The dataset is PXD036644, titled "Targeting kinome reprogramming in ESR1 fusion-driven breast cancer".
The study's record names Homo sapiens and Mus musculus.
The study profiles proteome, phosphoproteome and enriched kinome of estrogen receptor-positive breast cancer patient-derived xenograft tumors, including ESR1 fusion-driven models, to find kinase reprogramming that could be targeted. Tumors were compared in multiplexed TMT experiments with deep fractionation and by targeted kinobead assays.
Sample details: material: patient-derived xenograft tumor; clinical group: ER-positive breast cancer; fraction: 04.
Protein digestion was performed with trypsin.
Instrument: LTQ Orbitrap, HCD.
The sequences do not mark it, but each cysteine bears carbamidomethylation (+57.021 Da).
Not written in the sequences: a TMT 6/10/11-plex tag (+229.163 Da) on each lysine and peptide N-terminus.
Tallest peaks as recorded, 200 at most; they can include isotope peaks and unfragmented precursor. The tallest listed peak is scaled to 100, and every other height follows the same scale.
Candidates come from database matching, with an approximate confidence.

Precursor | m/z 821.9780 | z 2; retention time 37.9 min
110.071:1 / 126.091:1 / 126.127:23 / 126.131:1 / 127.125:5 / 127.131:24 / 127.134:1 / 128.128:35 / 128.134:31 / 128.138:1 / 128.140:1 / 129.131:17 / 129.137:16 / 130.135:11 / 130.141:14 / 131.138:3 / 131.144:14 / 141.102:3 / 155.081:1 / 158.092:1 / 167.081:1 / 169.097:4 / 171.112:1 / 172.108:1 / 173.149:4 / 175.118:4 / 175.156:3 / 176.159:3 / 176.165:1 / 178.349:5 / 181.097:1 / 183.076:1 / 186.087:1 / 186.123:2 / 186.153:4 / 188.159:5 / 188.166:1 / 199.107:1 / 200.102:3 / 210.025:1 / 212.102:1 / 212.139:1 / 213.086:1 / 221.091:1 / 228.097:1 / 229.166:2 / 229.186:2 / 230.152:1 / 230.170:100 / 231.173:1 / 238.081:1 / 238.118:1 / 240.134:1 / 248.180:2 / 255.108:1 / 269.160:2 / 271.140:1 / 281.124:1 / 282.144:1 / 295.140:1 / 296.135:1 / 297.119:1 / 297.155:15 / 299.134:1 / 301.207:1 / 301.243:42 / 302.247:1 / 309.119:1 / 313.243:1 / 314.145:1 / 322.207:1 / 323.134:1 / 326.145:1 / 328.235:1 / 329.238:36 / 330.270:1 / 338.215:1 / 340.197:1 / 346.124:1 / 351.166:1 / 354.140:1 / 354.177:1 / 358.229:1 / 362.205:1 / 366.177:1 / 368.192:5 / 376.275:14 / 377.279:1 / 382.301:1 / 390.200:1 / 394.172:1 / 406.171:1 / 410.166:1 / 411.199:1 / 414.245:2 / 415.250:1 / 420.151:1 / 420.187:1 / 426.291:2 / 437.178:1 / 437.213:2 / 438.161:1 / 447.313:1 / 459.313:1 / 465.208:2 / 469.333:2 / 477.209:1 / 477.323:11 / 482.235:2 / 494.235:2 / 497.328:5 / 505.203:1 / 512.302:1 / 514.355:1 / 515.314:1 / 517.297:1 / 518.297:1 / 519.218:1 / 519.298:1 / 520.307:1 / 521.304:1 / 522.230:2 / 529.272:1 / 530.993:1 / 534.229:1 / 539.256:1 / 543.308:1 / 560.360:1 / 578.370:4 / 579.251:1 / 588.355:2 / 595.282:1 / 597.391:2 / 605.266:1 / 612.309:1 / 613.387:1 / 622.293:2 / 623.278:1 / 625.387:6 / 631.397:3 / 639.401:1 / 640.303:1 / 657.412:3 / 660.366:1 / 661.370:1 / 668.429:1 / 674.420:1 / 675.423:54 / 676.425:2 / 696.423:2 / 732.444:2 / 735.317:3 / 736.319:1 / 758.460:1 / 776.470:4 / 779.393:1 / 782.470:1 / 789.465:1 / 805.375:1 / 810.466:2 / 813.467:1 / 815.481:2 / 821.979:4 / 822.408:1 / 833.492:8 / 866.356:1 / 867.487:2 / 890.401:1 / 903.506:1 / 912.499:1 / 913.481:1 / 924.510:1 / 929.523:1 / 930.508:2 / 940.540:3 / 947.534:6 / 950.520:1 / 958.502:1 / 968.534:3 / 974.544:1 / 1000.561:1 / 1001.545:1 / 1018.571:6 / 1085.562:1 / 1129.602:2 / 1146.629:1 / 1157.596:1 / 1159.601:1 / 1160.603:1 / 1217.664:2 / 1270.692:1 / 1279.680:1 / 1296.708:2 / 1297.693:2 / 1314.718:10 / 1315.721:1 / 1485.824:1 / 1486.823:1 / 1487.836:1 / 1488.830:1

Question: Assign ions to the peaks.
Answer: y1+ +K = 376.275, y2+ +T = 477.323, y3+ +T = 578.370, y4+ +P = 675.423, y5+ +T = 776.470, y6+ +G = 833.492, y7+ +N = 947.534, y8+ +A = 1018.571, y9+ +Q = 1146.629, y10+ +A = 1217.664, y11+ +P = 1314.718, b1+ +V = 329.238, b2+ +P = 426.291, b3+ +A = 497.328, b4+ +Q = 625.387, b5+ +A = 696.423, b6+ +N = 810.466, b7+ +G = 867.487, b8+ +T = 968.534, y2-H2O+ = 459.313, y3-H2O+ = 560.360, y4-H2O+ = 657.412, y5-H2O+ = 758.460, y6-H2O+ = 815.481, y7-H2O+ = 929.523, y7-NH3+ = 930.508, y8-H2O+ = 1000.561, y8-NH3+ = 1001.545, y9-NH3+ = 1129.602, y11-H2O+ = 1296.708, y11-NH3+ = 1297.693, b8-H2O+ = 950.520, a1+ = 301.243, a3+ = 469.333, a4+ = 597.391, a5+ = 668.429, a6+ = 782.470, a8+ = 940.540, prec-NH3++ = 813.467, prec++ = 821.979, internal PA-CO = 141.102, internal AN-CO = 158.092, internal PA = 169.097, internal TP-CO = 171.112, internal AQ-CO = 172.108, internal TP-H2O = 181.097, internal AN = 186.087, internal TP = 199.107, internal AQ = 200.102, internal AQA = 271.140, internal PAQ = 297.155, internal QAN = 314.145, internal PAQA = 368.192, internal PAQAN = 482.235, internal PAQANG = 539.256, cleaved tag = 230.170, reporter = 126.127, reporter = 126.131, reporter = 127.125, reporter = 127.131, reporter = 127.134, reporter = 128.128, reporter = 128.134, reporter = 128.138, reporter = 128.140, reporter = 129.131, reporter = 129.137, reporter = 130.135, reporter = 130.141, reporter = 131.138, reporter = 131.144, cleaved tag M+1 = 231.173, a1+ M+1 = 302.247, y1+ M+1 = 377.279, y4+ M+1 = 676.425, y11+ M+1 = 1315.721

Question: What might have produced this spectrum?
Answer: VPAQANGTPTTK
Assignment confidence: high, 99%
Competing matches: none found

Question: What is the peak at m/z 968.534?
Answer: The ion b8+ accounts for m/z 968.534: the first 8 residues (VPAQANGT), charge 1+.

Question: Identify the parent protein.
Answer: Myb-binding protein 1A (MYBBP1A, Q9BQG0, Homo sapiens), residues 1220 to 1231.

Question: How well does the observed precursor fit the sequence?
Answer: Taking 821.9801 as the calculated m/z, the error equals -2.5 ppm.